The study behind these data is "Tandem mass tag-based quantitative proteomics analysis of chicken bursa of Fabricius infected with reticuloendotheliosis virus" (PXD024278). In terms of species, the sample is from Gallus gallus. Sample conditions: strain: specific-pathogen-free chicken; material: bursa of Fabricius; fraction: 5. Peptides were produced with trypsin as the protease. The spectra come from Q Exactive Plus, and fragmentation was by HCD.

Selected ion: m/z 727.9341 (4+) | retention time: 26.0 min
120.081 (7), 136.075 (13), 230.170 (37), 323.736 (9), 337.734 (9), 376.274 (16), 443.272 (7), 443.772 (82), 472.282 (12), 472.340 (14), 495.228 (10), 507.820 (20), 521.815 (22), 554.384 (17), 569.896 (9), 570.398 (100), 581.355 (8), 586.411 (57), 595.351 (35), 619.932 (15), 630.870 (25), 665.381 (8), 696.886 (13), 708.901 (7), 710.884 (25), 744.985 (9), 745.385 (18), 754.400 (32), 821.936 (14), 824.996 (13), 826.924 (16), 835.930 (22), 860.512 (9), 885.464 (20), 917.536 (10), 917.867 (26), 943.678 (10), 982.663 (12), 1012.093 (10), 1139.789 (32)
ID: [TMT6plex]-SK[TMT6plex]PDGVFAC[Carbamidomethyl]SYVPVK[TMT6plex]PIK[TMT6plex] (confident, 99%)
Error: +0.2 ppm | Bond coverage: 13 of 17 | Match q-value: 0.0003 | Observed mass: 2907.707 Da | Stretches of unproven order: S1-K2, P3-D4, P13-V14, P16-I17
Fragment ions: 120.081 immonium F | 136.075 immonium Y | 230.170 intact tag | 337.734 b2²⁺ | 376.274 y1 | 443.772 b4²⁺ | 472.282 b5²⁺ | 472.340 y4²⁺ | 521.815 b6²⁺ | 554.384 PVK[TMT6plex] internal | 570.398 y6²⁺ | 586.411 y3 | 595.351 b7²⁺ | 619.932 y7²⁺ | 630.870 b8²⁺ | 710.884 b9²⁺ | 744.985 y9²⁺ | 754.400 b10²⁺ | 824.996 y10²⁺ | 826.924 b11-H2O²⁺ | 835.930 b11²⁺ | 860.512 y11²⁺ | 885.464 b12²⁺ | 1012.093 y14²⁺ | 1139.789 y6